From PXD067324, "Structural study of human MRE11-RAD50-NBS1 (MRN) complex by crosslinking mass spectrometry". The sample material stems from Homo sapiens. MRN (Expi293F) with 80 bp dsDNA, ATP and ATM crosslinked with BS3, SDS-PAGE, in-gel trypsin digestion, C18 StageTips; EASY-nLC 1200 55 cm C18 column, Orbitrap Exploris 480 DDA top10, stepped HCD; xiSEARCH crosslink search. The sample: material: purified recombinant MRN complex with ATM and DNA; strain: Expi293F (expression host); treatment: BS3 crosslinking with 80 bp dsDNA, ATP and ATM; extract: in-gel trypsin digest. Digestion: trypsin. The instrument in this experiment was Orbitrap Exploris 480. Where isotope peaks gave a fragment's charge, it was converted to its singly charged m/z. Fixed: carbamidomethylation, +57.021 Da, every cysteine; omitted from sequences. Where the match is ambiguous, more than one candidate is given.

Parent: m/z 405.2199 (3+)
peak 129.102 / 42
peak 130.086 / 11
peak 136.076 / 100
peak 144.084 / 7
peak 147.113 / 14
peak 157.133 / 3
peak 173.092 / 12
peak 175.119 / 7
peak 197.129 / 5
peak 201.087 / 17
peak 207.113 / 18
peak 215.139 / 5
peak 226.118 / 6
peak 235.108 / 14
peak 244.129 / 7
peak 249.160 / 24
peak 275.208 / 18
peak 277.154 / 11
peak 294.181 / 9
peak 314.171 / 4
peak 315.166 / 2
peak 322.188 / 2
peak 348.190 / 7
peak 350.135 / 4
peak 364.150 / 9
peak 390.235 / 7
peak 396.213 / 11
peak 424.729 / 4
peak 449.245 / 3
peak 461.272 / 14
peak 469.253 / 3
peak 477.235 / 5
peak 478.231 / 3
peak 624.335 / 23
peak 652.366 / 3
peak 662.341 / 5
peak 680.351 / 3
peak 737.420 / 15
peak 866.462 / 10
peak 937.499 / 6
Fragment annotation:
* 147.113 = y1
* 275.208 = y2
* 390.235 = y3
* 461.272 = y4
* 624.335 = y5
* 737.420 = y6
* 866.462 = y7
* 937.499 = y8
* 469.253 = y8++
* 277.154 = b2
* 348.190 = b3
* 477.235 = b4
* 129.102 = y1-H2O
* 130.086 = y1-NH3
* 424.729 = y7-H2O++
* 249.160 = a2
* 173.092 = int. AE-CO
* 201.087 = int. AE
* 207.113 = int. YA-CO
* 235.108 = int. YA
* 244.129 = int. DK
* 314.171 = int. AEI
* 315.166 = int. ADK
* 350.135 = int. YAD
* 364.150 = int. YAE
* 478.231 = int. YADK
* 136.076 = Imm-Y
Peptide: LYAEIYADKK
ID confidence: confident, 99%
Lower-ranked matches: none
Modified residues: none
Theoretical neutral mass: 1212.6390 Da
Source protein: Serine-protein kinase ATM (ATM, Q13315)
Position in protein: 1956-1965
Precursor neutral mass: 1212.638 Da
Termini: one end was not made by the enzyme